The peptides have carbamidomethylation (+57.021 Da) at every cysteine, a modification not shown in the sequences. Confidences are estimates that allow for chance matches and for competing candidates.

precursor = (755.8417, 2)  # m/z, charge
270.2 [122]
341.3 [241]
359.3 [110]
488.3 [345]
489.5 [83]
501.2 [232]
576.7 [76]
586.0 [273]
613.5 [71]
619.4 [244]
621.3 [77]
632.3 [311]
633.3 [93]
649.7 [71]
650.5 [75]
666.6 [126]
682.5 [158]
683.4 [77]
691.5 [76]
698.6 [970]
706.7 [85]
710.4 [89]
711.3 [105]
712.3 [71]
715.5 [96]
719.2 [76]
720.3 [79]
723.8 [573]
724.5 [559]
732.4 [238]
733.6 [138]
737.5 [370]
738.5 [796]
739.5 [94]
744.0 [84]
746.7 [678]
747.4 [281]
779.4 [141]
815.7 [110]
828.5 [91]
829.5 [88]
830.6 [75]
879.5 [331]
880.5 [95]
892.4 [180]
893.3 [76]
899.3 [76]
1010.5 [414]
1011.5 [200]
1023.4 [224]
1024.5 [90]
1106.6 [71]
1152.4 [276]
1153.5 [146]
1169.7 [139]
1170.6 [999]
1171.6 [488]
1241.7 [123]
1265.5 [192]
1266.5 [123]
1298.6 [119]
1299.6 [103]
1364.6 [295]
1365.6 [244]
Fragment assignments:
m/z 1170.6: y(9)
m/z 698.6: y(12) 2+
m/z 746.7: parent-H2O 2+
m/z 1171.6: y(9) isotope
m/z 1010.5: y(8)
m/z 488.3: y(4)
m/z 879.5: y(7)
m/z 632.3: b(6)
m/z 1364.6: b(12)
m/z 1152.4: b(10)
m/z 586.0: y(9) 2+
m/z 619.4: y(5)
m/z 1365.6: b(12) isotope
m/z 341.3: b(4) or y(3)-H2O
m/z 732.4: y(6)
m/z 501.2: b(5)
m/z 1023.4: b(9)
m/z 1011.5: y(8) isotope
m/z 1265.5: b(11)
m/z 892.4: b(8)
m/z 1153.5: b(10) isotope
m/z 779.4: b(7)
m/z 733.6: y(6) isotope
m/z 1241.7: y(10)
m/z 1266.5: b(11) isotope
m/z 270.2: b(3)
m/z 1298.6: y(11)
m/z 359.3: y(3)
m/z 1299.6: y(11) isotope
m/z 715.5: y(6)-NH3
m/z 880.5: y(7) isotope
m/z 633.3: b(6) isotope
m/z 1024.5: b(9) isotope
m/z 489.5: y(4) isotope
m/z 621.3: y(10) 2+
m/z 893.3: b(8) isotope
m/z 649.7: y(11) 2+
Candidate sequences:
1. DPGACMM[Oxidation]LMELVK (0.99)
Modified residues: oxidation on M7
Molecular formula: C62H107N15O20S4
Calculated monoisotopic mass: 1509.6700 Da
Share of listed intensity explained: 67%
Bond coverage: 12 of 12
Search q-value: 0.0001
Stretches of unproven order: none

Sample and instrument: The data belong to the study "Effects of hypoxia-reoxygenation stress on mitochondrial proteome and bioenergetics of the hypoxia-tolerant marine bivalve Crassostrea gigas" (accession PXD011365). Sample origin: Magallana gigas. Experimental condition: material: gill mitochondria; extract: phosphoprotein-enriched mitochondrial proteins. Protease: trypsin. Fragment masses are of low resolution, good to about 0.5 m/z.